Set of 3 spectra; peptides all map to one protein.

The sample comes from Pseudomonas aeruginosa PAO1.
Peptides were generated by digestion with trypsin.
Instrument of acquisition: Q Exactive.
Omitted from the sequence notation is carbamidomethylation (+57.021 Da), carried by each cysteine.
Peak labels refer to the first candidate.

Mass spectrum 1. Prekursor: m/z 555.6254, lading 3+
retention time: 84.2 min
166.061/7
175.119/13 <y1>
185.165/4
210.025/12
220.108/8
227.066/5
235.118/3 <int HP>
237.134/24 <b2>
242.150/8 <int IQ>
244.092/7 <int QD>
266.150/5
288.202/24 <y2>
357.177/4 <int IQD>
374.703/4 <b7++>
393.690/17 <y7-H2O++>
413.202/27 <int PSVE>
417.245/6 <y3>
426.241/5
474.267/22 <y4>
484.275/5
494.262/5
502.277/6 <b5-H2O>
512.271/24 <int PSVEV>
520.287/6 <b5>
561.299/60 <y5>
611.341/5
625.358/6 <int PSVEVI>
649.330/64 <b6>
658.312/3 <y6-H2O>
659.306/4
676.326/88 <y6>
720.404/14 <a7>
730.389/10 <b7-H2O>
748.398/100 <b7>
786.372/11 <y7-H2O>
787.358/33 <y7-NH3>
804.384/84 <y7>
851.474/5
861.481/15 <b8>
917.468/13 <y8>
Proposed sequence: VHPSVEVIQDSGELR
Assignment confidence: almost certain, 99%

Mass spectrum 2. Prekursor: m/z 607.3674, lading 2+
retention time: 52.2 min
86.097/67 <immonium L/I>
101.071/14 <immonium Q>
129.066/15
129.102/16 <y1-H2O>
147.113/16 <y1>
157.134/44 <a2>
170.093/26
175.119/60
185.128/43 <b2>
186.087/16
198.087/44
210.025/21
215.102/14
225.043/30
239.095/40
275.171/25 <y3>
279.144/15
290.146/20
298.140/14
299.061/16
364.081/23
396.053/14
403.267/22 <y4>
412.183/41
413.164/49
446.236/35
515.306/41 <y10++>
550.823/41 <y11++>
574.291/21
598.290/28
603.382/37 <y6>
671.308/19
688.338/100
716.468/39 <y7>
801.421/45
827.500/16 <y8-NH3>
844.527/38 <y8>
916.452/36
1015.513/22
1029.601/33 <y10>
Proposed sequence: LAGQQLSIKGAK
Assignment confidence: almost certain, 99%

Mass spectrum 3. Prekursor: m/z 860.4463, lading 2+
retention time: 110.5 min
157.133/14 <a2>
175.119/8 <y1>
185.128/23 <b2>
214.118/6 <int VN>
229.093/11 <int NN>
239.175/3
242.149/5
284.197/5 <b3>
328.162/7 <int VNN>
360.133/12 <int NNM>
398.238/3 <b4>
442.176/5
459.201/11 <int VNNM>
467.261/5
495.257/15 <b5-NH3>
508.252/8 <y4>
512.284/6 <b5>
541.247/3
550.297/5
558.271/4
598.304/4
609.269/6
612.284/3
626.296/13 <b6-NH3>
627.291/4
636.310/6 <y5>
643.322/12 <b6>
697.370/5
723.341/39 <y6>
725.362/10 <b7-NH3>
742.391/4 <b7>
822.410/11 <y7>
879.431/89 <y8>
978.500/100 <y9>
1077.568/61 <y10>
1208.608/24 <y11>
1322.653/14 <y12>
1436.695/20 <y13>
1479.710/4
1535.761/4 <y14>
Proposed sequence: ALVNNMVVGVSQGFER
Assignment confidence: almost certain, 99%

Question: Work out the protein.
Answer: Large ribosomal subunit protein uL6 (rplF, Q9HWF0).

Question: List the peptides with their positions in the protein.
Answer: LAGQQLSIKGAK (19-30), VHPSVEVIQDSGELR (37-51), ALVNNMVVGVSQGFER (70-85).

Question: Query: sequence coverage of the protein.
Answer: Together they cover 43 out of 177 residues (24%).